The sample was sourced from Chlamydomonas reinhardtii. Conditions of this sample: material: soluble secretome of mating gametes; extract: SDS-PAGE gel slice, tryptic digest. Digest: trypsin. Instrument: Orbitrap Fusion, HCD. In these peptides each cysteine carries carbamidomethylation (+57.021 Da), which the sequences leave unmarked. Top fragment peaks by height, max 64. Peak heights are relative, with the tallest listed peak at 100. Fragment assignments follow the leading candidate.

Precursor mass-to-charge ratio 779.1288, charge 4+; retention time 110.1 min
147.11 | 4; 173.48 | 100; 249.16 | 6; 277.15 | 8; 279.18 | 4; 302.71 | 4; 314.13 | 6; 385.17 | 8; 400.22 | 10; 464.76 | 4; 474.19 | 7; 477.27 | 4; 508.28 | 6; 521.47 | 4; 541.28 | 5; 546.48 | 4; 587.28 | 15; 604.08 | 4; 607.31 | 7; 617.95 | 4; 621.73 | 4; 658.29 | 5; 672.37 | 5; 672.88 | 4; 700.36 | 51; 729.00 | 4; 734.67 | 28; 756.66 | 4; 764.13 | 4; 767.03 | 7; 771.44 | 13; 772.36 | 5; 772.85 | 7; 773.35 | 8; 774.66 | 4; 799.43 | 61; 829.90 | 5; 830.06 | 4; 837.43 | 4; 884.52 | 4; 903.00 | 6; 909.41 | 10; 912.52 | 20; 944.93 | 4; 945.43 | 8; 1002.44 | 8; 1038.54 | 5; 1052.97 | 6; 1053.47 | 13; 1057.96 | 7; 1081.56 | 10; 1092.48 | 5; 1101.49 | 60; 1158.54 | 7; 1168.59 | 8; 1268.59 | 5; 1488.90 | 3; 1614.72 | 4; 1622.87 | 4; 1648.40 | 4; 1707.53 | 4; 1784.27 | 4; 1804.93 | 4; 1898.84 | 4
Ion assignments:
- y1, 147.11
- PTD internal, 314.13
- PTDA internal, 385.17
- b7++, 400.22
- b4, 474.19
- b5, 587.28
- y5, 607.31
- PTDACI internal, 658.29
- a6, 672.37
- b6, 700.36
- y18+++, 734.67
- a7, 771.44
- y19+++, 772.36
- y12++, 772.85
- y12++ isotope, 773.35
- b7, 799.43
- a8, 884.52
- y14++, 909.41
- b8, 912.52
- y15++, 944.93
- y15++ isotope, 945.43
- y16++, 1002.44
- y8, 1038.54
- y17++, 1052.97
- y17++ isotope, 1053.47
- y18-H2O++, 1092.48
- y18++, 1101.49
- y10, 1268.59
Possible identities:
1. RDSDLLVLPTDACIFEDDQFRPYAEK (0.99)
Modifications: only the fixed ones; Bonds covered: 14 of 25; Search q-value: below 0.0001; Protein: L-ascorbate peroxidase (apx1, O49822); Species: Chlamydomonas reinhardtii; Order taken from the database: R1-D4, C13-I14, F15-E16, Q19-R21, P22-E25
Another precursor seems to contribute: LYLSPFDLTPTYK (2+), giving b2 277.15, b4 477.27, y4 508.28, y7 837.43, y9 1081.56, y10 1168.59